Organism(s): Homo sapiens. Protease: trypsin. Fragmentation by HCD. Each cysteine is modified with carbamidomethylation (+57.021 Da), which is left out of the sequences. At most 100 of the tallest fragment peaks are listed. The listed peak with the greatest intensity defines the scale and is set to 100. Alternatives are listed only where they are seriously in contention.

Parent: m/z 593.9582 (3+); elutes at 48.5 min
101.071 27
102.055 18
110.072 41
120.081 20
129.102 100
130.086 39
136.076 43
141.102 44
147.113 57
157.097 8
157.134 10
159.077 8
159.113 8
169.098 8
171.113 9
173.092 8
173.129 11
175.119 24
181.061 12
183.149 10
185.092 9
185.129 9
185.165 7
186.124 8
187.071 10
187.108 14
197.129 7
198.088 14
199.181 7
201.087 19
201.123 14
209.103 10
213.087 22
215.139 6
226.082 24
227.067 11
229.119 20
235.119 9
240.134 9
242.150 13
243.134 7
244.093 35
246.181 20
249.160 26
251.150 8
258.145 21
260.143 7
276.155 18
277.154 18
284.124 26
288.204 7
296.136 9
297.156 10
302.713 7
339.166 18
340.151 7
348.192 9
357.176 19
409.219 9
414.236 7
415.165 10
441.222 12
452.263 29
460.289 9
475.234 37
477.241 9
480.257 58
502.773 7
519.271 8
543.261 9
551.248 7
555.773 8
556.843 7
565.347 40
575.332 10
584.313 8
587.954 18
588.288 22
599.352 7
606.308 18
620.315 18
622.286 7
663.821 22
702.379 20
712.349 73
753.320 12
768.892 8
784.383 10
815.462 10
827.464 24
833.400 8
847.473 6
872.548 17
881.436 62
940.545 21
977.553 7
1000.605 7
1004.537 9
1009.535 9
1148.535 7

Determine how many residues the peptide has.
Residues: 15.

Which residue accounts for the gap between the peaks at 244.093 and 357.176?
Delta = 113.083; match: leucine or isoleucine (L/I) (residue mass 113.084).

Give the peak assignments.
147.113 y1 +K
276.155 y2 +E
784.383 y6
881.436 y7 +P
441.222 y7²⁺
1009.535 y8 +K
606.308 y10²⁺ +AM
663.821 y11²⁺ +D
712.349 y12²⁺ +P
475.234 y12³⁺
768.892 y13²⁺ +L
244.093 b2 +QD
357.176 b3 +L
129.102 y1-H2O
130.086 y1-NH3
258.145 y2-H2O
226.082 b2-H2O
227.067 b2-NH3
339.166 b3-H2O
340.151 b3-NH3
551.248 b5-H2O
622.286 b6-H2O
753.320 b7-H2O
101.071 a1
587.954 precursor-H2O³⁺
588.288 precursor-NH3³⁺
284.124 internal PDA
415.165 internal PDAM
543.261 internal PDAMK
102.055 imm(E)
110.072 imm(H)

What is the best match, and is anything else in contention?
QDLPDAMKPHEIQ[Deamidated]EK (0.99)